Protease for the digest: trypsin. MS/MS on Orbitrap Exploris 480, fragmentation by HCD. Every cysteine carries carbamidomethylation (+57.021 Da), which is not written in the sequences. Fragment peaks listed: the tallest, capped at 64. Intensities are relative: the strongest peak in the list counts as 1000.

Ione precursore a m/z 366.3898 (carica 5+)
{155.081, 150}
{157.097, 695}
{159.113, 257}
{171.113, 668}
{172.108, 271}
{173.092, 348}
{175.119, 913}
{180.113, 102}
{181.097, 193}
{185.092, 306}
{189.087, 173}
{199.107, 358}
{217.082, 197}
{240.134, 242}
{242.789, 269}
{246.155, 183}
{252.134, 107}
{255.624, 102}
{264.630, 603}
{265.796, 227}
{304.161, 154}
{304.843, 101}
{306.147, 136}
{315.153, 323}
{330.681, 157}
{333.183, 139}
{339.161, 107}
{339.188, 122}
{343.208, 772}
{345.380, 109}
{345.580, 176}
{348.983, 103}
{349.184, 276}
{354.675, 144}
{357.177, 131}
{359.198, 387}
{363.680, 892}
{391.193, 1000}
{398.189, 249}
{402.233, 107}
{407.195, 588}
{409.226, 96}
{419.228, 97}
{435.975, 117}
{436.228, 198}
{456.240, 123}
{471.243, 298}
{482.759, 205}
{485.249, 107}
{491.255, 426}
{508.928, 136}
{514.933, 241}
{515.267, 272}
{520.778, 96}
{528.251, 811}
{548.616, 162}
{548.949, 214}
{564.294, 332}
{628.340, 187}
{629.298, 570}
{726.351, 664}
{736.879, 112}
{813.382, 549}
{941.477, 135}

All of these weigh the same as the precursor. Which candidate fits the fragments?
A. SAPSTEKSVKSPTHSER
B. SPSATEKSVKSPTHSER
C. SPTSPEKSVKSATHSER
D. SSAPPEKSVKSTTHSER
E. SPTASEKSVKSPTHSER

Which one? E, SPTASEKSVKSPTHSER.

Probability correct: 0.99
Fragment annotation:
| m/z | ion |
|---|---|
| 155.081 | internal TA-H2O |
| 157.097 | a2+ |
| 171.113 | internal PT-CO |
| 173.092 | internal TA |
| 175.119 | y1+ |
| 181.097 | internal PT-H2O |
| 185.092 | b2+ |
| 189.087 | internal SE-CO |
| 199.107 | internal PT |
| 217.082 | internal SE |
| 242.789 | y6+++ |
| 255.624 | y4-H2O++ |
| 264.630 | y4++ |
| 304.161 | y2+ |
| 306.147 | y5-H2O++ |
| 315.153 | y5++ |
| 339.188 | b10+++ |
| 348.983 | y16^5 |
| 354.675 | y6-H2O++ |
| 357.177 | b4+ |
| 363.680 | y6++ |
| 391.193 | y3+ |
| 398.189 | y7-H2O++ |
| 402.233 | internal SVKS |
| 407.195 | y7++ |
| 419.228 | y11+++ |
| 471.243 | y8++ |
| 491.255 | y13+++ |
| 508.928 | b15+++ |
| 514.933 | y14+++ |
| 515.267 | y14+++ 13C |
| 520.778 | y9++ |
| 528.251 | y4+ |
| 548.616 | y15+++ |
| 548.949 | y15+++ 13C |
| 564.294 | y10++ |
| 628.340 | y11++ |
| 629.298 | y5+ |
| 726.351 | y6+ |
| 813.382 | y7+ |
| 941.477 | y8+ |